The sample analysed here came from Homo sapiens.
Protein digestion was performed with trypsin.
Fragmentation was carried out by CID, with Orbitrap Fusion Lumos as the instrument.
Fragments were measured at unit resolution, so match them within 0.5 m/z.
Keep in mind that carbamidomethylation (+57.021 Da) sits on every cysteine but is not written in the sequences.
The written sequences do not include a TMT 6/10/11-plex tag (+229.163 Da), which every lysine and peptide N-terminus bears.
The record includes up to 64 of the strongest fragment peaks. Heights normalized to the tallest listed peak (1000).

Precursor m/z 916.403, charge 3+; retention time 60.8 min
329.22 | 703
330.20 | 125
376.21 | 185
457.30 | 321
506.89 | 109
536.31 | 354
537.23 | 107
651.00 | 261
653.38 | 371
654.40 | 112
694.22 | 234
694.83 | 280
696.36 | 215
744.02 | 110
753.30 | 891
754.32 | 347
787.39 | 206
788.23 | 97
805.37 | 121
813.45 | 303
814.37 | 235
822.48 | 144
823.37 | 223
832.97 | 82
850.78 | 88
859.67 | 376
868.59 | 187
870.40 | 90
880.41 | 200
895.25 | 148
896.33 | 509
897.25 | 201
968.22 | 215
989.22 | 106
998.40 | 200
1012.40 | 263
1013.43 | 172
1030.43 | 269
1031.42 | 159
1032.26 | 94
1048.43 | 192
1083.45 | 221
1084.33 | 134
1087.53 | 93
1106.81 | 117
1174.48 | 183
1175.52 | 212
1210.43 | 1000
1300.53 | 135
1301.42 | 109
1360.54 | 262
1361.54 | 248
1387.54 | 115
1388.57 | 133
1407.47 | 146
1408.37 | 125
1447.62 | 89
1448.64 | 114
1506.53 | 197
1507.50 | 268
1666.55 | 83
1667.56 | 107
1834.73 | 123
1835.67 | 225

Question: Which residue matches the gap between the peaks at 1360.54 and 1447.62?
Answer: Between the peaks lies a gap of 87.08, matching serine (S), for which the residue mass is 87.03.

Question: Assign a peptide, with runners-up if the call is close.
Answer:
1. VPGGICGCGSGESGCAVCGCCK | firm

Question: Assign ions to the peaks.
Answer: 1210.43 y21++ | 753.30 y4 | 329.22 b1 | 896.33 y5-NH3 | 859.67 y14++ or b16-H2O++ | 653.38 b5 | 536.31 y2 | 754.32 y4 iso1 | 457.30 y5++ | 813.45 b6 | 1030.43 b8 | 1012.40 y6 | 1360.54 b12 | 651.00 y9++ | 1361.54 b12 iso1 | 694.22 y10++ | 1083.45 y7 | 968.22 y16++ | 696.36 y3 | 787.39 y12++ | 897.25 y5-NH3 iso1 | 998.40 b18++ | 868.59 b16++ | 376.21 y1 | 1174.48 b10 | 1013.43 y6 iso1 | 1031.42 b8 iso1 | 895.25 y5-H2O | 1300.53 y9 | 1084.33 y7 iso1 | 1834.73 b17 | 1106.81 b20++ | 1387.54 y10 | 654.40 b5 iso1 | 744.02 b14-H2O++ | 506.89 y6++ | 1301.42 y9 iso1 | 537.23 y2 iso1 | 1087.53 b9 | 870.40 b7 | 1447.62 b13 | 832.97 b15++